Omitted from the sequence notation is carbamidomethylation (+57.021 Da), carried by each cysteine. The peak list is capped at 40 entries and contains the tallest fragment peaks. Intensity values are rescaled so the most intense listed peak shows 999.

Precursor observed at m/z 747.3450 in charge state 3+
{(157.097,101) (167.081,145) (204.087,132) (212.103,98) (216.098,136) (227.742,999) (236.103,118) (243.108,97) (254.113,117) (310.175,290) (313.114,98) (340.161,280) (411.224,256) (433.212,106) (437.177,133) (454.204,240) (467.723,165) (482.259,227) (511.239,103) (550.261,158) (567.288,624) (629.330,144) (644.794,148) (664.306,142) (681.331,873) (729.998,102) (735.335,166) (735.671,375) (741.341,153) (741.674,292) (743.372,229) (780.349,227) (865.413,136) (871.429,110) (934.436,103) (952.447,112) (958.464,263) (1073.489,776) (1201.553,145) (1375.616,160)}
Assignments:
y2 +YK 310.175
y3 +T 411.224
y4 +A 482.259
y5 +F 629.330
y6 +N 743.372
y7 +Q 871.429
y8 +S 958.464
y9 +N(deam) 1073.489
y10 +Q 1201.553
y11^2+ +S 644.794
y12 +S 1375.616
y14^2+ +PS 780.349
b2 +NP 212.103
b3 +Q 340.161
b4 +N 454.204
b5 +I 567.288
b6 +N 681.331
b8 +PS 865.413
b9 +S 952.447
b4-NH3 437.177
b5-NH3 550.261
b6-NH3 664.306
b9-H2O 934.436
prec-H2O^3+ 741.341
prec-NH3^3+ 741.674
SQ internal 216.098
QN internal 243.108
Sequence: NPQNINPSSSQN(deam)SQNFATYK, 98%
Modifications: deamidation on N12; Elemental formula: C94H142N28O36; Theoretical neutral mass: 2239.0142 Da; Matched intensity: 71%; Precursor neutral mass: 2239.013 Da; Order not shown by the fragments: N1-P2, P7-S8, Y19-K20

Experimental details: Enzyme used for proteolysis: trypsin. The peptide ions were fragmented by HCD.